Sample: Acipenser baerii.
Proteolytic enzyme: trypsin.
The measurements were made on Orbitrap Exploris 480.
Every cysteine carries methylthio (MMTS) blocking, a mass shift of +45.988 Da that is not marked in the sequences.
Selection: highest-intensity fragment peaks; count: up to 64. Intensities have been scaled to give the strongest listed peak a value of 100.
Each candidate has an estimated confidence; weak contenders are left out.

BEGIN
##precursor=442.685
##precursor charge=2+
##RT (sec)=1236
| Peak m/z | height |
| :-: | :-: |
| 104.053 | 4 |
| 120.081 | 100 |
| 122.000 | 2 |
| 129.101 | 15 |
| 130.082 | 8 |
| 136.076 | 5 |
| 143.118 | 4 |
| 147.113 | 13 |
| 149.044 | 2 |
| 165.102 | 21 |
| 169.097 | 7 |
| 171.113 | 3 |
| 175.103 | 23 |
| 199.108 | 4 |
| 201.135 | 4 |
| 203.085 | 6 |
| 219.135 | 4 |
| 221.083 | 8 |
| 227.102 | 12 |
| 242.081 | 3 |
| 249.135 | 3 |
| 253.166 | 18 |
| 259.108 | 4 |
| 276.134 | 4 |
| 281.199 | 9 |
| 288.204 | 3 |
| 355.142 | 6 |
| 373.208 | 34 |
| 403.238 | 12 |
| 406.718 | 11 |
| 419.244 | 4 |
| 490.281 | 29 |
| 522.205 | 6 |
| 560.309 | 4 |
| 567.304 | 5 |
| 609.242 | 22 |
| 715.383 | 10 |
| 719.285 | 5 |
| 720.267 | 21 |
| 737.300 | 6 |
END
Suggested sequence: FQSCPEK
Estimated confidence: near certain
Modified residues: only the fixed ones; Chemical formula: C37H57N9O12S2; Matched intensity: 53%; Stretches of unproven order: P5-E6
Peak labels: 120.081 [imm. F], 129.101 [y1-H2O], 147.113 [y1], 199.108 [int. PE-CO], 227.102 [int. PE], 259.108 [b2-NH3], 276.134 [b2], 373.208 [y3], 522.205 [y4], 609.242 [y5], 719.285 [y6-H2O], 720.267 [y6-NH3], 737.300 [y6]